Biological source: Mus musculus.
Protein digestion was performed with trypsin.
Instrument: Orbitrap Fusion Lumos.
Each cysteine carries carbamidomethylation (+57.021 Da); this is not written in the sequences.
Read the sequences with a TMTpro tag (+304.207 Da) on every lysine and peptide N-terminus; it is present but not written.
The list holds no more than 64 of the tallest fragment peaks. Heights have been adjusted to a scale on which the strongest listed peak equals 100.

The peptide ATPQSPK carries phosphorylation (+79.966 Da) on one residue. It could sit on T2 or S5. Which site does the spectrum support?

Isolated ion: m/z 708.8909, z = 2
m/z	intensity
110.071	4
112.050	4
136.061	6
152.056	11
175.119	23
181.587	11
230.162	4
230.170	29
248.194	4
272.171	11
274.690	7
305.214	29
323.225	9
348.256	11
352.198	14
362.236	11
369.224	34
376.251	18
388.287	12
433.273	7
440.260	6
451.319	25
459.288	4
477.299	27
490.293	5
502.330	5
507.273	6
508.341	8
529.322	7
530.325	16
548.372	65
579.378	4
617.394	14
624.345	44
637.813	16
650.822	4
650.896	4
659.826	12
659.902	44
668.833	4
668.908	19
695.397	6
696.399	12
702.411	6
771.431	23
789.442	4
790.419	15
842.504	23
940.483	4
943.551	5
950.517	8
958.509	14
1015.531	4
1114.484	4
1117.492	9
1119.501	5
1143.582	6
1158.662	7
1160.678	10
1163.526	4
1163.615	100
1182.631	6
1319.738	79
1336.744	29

The answer is S5, corresponding to ATPQS[Phospho]PK. Fits S5, not T2: b2 at 477.299, b4 at 702.411 and y5 at 940.483.

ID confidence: firm
Assigned peaks: 451.319 y1; 548.372 y2; 940.483 y5; 376.251 b1; 477.299 b2; 702.411 b4; 617.394 y3-H3PO4; 842.504 y5-H3PO4; 943.551 y6-H3PO4; 459.288 b2-H2O; 771.431 b5-H3PO4; 348.256 a1; 659.902 precursor-H3PO4++; 305.214 intact tag